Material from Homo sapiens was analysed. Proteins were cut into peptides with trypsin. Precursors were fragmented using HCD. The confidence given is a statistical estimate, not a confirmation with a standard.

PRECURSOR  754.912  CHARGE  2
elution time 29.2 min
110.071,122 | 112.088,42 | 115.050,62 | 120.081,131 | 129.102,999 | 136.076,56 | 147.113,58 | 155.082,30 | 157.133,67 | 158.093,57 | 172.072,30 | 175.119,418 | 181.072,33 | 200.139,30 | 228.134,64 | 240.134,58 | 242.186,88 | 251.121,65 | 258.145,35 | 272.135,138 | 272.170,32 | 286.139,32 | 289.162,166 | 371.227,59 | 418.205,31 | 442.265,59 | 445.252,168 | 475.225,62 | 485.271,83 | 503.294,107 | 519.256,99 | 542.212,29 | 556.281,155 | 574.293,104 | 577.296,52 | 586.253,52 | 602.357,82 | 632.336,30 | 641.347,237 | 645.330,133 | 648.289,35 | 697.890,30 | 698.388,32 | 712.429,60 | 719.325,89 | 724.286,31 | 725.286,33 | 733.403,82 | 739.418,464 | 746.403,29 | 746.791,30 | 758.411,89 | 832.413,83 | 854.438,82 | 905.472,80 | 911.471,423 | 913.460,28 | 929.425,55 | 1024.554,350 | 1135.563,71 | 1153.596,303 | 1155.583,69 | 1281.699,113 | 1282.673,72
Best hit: (carb)-AIKELGDHVTNLR (strong)
Formula: C64H109N21O21
Bond coverage: 10 of 12
Species: Homo sapiens
Measured neutral mass: 1507.809 Da
Stretches of unproven order: T10-L12
Peak annotations:
110.071,122 immonium H | 112.088,42 immonium R-NH3 | 115.050,62 b1 | 120.081,131 ? | 129.102,999 ? | 136.076,56 ? | 147.113,58 ? | 155.082,30 ? | 157.133,67 ? | 158.093,57 y1-NH3 | 172.072,30 ? | 175.119,418 y1 | 181.072,33 ? | 200.139,30 a2 | 228.134,64 b2 | 240.134,58 internal KE-H2O | 242.186,88 internal IK | 251.121,65 ? | 258.145,35 internal KE | 272.135,138 ? | 272.170,32 ? | 286.139,32 internal LGD | 289.162,166 ? | 371.227,59 internal IKE | 418.205,31 ? | 442.265,59 ? | 445.252,168 ? | 475.225,62 ? | 485.271,83 b4 | 503.294,107 y4 | 519.256,99 ? | 542.212,29 ? | 556.281,155 ? | 574.293,104 ? | 577.296,52 y10^2 | 586.253,52 ? | 602.357,82 y5 | 632.336,30 y11-H2O^2 | 641.347,237 y11^2 | 645.330,133 ? | 648.289,35 ? | 697.890,30 y12^2 | 698.388,32 y12^2 isotope | 712.429,60 ? | 719.325,89 ? | 724.286,31 ? | 725.286,33 ? | 733.403,82 ? | 739.418,464 y6 | 746.403,29 prec-NH3^2 | 746.791,30 ? | 758.411,89 ? | 832.413,83 ? | 854.438,82 y7 | 905.472,80 ? | 911.471,423 y8 | 913.460,28 ? | 929.425,55 ? | 1024.554,350 y9 | 1135.563,71 ? | 1153.596,303 y10 | 1155.583,69 ? | 1281.699,113 y11 | 1282.673,72 ?